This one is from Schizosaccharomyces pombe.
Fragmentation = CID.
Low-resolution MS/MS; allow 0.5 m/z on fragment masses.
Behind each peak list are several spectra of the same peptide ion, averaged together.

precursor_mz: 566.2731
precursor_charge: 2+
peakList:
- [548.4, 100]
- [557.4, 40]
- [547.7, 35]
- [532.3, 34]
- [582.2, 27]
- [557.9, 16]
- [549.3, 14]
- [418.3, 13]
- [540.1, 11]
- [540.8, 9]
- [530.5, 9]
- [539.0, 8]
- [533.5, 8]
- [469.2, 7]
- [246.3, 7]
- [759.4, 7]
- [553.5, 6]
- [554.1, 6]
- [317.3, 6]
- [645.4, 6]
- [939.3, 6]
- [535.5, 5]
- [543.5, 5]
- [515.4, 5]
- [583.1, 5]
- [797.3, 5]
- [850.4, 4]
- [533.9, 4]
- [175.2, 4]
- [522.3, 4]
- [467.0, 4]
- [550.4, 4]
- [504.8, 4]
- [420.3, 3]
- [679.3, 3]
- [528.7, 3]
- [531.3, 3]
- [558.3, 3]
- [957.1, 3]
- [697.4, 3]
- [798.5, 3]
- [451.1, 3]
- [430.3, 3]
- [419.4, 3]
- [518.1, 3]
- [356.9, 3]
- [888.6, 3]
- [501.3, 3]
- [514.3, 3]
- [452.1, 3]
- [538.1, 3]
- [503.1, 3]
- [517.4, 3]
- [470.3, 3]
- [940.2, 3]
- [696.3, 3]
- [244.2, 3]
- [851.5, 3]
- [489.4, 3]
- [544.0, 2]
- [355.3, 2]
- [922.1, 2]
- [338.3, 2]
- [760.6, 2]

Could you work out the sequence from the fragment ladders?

A precursor at m/z 566.2731 with charge 2+ means a neutral mass of 1130.532 Da.

Stepping through the y ions from the C-terminus, beginning from water plus a proton (19.018):
y1 175.2: +156.2 = R
y2 246.3: +71.1 = A
y3 317.3: +71.0 = A
y4 418.3: +101.0 = T
y5 532.3: +114.0 = N
y6 645.4: +113.1 = L/I
y7 759.4: +114.0 = N
Between the last y ion and the whole peptide (MH+): 372.1 = a gap consistent with W + W

Sequence with mass gaps: <372.1>NLNTAAR. Read L as L or I.

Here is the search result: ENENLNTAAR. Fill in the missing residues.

372.1: ENE, 372.128 by calculation
Peptide mass: 1130.532 Da (calculated).

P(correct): 99%
Identified fragments:
175.2  y1+
244.2  b2+
246.3  y2+
317.3  y3+
418.3  y4+
419.4  y4+ M+1
469.2  b4-H2O+
514.3  y5-H2O+
532.3  y5+
557.4  parent-H2O++
582.2  b5-H2O+
583.1  b5-H2O+ M+1
645.4  y6+
696.3  b6-H2O+
697.4  b6-NH3+
759.4  y7+
760.6  y7+ M+1
797.3  b7-H2O+